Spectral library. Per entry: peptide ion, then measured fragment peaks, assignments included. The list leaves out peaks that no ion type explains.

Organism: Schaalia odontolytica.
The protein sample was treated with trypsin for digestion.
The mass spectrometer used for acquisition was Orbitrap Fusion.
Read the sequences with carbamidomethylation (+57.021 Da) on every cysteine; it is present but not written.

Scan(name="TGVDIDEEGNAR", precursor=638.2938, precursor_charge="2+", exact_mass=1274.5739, peaks=[
    (159.076, 11, "b2+"),
    (175.119, 5, "y1+"),
    (201.123, 5, "internal-DI-CO"),
    (229.117, 4, "internal-DI"),
    (258.144, 7, "b3+"),
    (373.171, 21, "b4+"),
    (417.220, 9, "y4+"),
    (546.263, 13, "y5+"),
    (675.304, 20, "y6+"),
    (790.332, 88, "y7+"),
    (903.416, 36, "y8+"),
    (1018.443, 100, "y9+"),
    (1117.512, 7, "y10+")
])
Conf.: very high